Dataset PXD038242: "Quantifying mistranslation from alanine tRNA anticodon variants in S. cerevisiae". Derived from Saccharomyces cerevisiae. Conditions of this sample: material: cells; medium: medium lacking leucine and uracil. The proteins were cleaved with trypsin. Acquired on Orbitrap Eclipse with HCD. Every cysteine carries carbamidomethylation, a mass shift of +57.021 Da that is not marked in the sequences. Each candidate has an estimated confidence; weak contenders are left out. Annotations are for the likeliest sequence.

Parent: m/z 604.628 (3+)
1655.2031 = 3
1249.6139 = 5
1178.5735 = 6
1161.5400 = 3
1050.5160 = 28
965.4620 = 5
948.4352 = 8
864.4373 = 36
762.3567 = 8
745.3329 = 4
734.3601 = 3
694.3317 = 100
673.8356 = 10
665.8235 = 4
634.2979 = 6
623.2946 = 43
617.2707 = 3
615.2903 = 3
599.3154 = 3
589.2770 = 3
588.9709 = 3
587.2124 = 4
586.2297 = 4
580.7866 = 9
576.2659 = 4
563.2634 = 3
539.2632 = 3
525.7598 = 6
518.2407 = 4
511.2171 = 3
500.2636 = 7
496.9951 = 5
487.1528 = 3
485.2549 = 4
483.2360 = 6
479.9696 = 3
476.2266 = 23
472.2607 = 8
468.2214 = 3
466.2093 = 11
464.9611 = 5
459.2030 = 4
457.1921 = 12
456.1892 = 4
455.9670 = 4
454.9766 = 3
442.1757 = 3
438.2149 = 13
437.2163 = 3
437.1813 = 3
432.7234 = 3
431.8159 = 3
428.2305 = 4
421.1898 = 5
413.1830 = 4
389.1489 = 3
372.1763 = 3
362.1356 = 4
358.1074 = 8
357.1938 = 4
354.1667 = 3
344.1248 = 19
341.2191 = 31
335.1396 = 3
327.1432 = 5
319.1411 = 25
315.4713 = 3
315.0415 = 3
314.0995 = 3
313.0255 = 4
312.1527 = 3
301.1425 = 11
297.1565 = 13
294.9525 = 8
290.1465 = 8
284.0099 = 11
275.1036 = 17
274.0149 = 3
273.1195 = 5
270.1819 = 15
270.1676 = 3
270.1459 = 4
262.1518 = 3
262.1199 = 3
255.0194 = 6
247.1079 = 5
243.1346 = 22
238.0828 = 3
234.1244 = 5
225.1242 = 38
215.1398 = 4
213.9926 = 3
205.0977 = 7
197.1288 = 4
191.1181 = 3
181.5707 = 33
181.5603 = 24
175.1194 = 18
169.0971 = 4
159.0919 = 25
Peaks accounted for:
y1 175.1194
y2 290.1465
y3 476.2266
y4 623.2946
y4^2 312.1527
y5 694.3317
y6 864.4373
y6^2 432.7234
y7 1050.5160
y7^2 525.7598
y8 1178.5735
y9 1249.6139
y10^2 673.8356
b2 205.0977
b3 319.1411
b4 466.2093
b5 563.2634
b6 634.2979
b7 762.3567
b8 948.4352
y2-NH3 273.1195
y3-NH3 459.2030
y8-NH3 1161.5400
y8-H2O^2 580.7866
b6-NH3 617.2707
b7-NH3 745.3329
a4 438.2149
a7 734.3601
internal PA 169.0971
internal NF-CO 234.1244
internal NF 262.1199
internal PAQ 297.1565
internal WK(+42.01) 357.1938
internal WK(+42.01)A 428.2305
internal PAQW 483.2360
internal QWK(+42.01) 485.2549
imm W 159.0919
Candidate: FGNFPAQWK(+42.01)AFWDR - 0.99
Modified residues: acetylation on K9
Elemental formula: C89H114N22O20
Calculated monoisotopic mass: 1810.8580 Da
Explained intensity: 52%
Bond coverage: 12 of 13
From protein: Protoplast secreted protein 2 (PST2, Q12335)
Protein's organism: Saccharomyces cerevisiae
Precursor neutral mass: 1810.862 Da